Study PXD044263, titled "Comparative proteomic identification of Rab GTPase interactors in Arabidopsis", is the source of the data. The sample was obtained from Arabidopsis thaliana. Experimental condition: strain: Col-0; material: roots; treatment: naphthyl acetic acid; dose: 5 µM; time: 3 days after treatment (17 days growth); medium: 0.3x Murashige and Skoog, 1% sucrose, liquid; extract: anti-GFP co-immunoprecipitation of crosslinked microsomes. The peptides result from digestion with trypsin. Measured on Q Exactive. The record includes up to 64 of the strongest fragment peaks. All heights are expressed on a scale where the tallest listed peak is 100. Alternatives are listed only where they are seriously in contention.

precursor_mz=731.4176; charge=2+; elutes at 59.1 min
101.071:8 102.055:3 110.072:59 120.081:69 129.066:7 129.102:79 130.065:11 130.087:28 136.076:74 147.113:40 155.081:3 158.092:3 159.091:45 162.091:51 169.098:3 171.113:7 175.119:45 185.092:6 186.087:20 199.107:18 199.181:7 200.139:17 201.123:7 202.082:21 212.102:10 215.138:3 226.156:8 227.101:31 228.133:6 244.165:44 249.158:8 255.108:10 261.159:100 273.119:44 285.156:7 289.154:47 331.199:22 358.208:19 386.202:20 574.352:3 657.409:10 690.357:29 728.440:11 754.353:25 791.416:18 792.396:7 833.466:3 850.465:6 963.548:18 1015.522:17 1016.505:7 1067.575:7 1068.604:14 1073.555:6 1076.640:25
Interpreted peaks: y1 at 147.11 | y2 at 244.17 | y3 at 331.20 | y7 at 850.47 | y8 at 963.55 | y9 at 1076.64 | b3 at 273.12 | b4 at 386.20 | y1-H2O at 129.10 | y1-NH3 at 130.09 | y2-H2O at 226.16 | b3-H2O at 255.11 | a4 at 358.21 | imm Y at 136.08
Proposed peptides: {"ASNILLDKYLSPK": "99%"}
Share of listed intensity explained: 36%
Cleavages seen: 7 of 12